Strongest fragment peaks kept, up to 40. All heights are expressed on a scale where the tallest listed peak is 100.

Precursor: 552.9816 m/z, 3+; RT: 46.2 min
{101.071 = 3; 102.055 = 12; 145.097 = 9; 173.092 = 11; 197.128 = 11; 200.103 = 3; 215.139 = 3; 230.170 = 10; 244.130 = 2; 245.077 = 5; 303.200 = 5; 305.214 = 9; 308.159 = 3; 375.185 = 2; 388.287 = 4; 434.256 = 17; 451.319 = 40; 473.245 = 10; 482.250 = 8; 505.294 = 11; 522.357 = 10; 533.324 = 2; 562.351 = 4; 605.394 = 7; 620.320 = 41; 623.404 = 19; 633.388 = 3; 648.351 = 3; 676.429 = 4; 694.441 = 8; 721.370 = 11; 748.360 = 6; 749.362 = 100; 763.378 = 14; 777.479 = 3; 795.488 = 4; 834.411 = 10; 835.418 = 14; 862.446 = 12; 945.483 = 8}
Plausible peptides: {"[+304.2071]-EADEITAATK[+304.2071]": "95%"}
Modifications: a TMTpro tag on the N-terminus and a TMTpro tag on K10 | Chemical formula: C59[13C]14H123N13[15N]4O25 | Error: +0.2 ppm | Explained intensity: 76% | Bonds covered: 8 of 9 | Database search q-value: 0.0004 | Stretches of unproven order: A8-T9
Peak labels: y1+ = 451.319; y3+ = 623.404; y4+ = 694.441; y5+ = 795.488; b1+ = 434.256; b2+ = 505.294; b3+ = 620.320; b4+ = 749.362; b5+ = 862.446; y3-H2O+ = 605.394; y3-H2O++ = 303.200; y4-H2O+ = 676.429; y5-H2O+ = 777.479; b6-H2O+ = 945.483; a4+ = 721.370; TA-CO internal = 145.097; TA internal = 173.092; IT-H2O internal = 197.128; IT internal = 215.139; TAA internal = 244.130; DE internal = 245.077; imm E = 102.055; tag ion = 305.214

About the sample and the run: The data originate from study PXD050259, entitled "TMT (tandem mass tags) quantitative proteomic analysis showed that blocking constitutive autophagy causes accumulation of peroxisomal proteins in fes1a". Organism: Arabidopsis thaliana. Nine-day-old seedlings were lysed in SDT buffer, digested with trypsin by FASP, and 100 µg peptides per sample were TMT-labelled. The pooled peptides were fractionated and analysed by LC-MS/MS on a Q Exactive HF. Sample conditions: material: seedlings; medium: MS solid medium. Enzymatic digestion was performed using trypsin. Mass spectrometer: Q Exactive HF. Fragmentation method: HCD.